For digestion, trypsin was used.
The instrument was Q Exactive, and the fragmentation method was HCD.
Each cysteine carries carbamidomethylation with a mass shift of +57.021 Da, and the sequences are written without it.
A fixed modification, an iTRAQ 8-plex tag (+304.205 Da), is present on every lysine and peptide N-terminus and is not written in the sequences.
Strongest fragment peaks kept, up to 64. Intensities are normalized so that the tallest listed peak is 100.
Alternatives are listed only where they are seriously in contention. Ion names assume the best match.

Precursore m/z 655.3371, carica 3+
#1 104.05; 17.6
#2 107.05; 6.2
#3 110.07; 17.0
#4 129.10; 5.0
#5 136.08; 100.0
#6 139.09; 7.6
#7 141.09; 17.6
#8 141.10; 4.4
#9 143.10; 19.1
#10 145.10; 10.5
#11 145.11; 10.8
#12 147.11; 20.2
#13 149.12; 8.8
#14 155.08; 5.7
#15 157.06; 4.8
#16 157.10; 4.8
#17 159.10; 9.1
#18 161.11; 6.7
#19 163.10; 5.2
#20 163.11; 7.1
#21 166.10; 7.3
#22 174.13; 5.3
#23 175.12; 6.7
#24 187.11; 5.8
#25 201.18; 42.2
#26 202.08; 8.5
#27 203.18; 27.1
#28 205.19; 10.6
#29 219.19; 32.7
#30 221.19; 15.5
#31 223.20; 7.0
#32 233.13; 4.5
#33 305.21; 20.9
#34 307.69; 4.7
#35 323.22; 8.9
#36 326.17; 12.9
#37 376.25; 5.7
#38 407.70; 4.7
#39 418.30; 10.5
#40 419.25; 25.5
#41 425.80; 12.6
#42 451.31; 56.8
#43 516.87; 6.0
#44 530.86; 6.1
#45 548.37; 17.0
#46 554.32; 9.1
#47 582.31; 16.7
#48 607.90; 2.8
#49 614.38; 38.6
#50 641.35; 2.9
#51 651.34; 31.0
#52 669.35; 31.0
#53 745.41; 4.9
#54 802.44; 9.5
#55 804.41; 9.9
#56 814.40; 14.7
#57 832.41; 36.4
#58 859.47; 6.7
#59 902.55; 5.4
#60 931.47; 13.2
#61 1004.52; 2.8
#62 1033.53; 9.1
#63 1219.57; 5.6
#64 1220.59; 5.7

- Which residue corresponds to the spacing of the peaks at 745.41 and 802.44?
  Gap: 57.03 | Match: glycine (G) | Residue mass: 57.02

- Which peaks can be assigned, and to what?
  451.31 (y1); 614.38 (y2); 307.69 (y2 2+); 745.41 (y3); 802.44 (y4); 859.47 (y5); 1033.53 (y7); 419.25 (b1); 582.31 (b2); 669.35 (b3); 832.41 (b4); 931.47 (b5); 1219.57 (b9); 651.34 (b3-H2O); 814.40 (b4-H2O); 554.32 (a2); 641.35 (a3); 187.11 (int(VS)); 202.08 (int(SGG)); 104.05 (immonium M); 136.08 (immonium Y); 305.21 (whole tag)

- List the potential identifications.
  NYSYVSSGGMYK
How sure: 0.99

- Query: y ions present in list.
  y1, y2, y3, y4, y5 and y7.

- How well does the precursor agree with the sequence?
  m/z calculated: 655.3396. Resulting error: -3.9 ppm.

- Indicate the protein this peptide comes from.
  NAD(P)-binding domain-containing protein (PCOR1329_LOCUS36909, A0ABN9T9J2, Prorocentrum cordatum), residues 104 to 115.

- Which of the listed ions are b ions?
  b1, b2, b3, b4, b5 and b9.